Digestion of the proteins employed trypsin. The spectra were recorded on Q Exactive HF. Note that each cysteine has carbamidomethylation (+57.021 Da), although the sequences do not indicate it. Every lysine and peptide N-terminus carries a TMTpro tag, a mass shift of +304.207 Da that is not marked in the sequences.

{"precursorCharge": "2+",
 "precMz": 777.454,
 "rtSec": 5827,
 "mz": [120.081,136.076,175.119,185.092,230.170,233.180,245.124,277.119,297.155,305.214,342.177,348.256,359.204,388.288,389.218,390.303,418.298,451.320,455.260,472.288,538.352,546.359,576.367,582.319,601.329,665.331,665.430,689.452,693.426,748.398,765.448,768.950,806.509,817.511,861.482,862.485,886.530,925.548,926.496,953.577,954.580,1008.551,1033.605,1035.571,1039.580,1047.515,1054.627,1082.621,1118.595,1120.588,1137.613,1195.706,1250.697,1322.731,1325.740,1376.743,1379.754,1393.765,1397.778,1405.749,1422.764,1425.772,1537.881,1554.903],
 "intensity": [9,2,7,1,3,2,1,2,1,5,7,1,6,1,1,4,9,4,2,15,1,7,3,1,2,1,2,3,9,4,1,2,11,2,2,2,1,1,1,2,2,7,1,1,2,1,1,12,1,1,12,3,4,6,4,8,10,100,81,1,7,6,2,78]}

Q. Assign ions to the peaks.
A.
- 472.29: y4
- 1082.62: b6
- 806.51: b4
- 693.43: b3
- 418.30: b1
- 120.08: imm F
- 546.36: b2
- 1008.55: y8
- 342.18: y3-NH3
- 175.12: y1
- 359.20: y3
- 305.21: tag ion
- 390.30: a1
- 748.40: y6
- 1195.71: b7
- 954.58: b5 M+1
- 953.58: b5
- 861.48: y7
- 601.33: y5
- 665.43: a3
- 455.26: y4-NH3
- 1118.60: y9-H2O
- 389.22: internal QFL
- 1054.63: a6
- 245.12: y2-NH3

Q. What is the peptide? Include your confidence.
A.
* LQFLFELPSR (prob. 99%)

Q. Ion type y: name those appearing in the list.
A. y1, y3, y4, y5, y6, y7 and y8.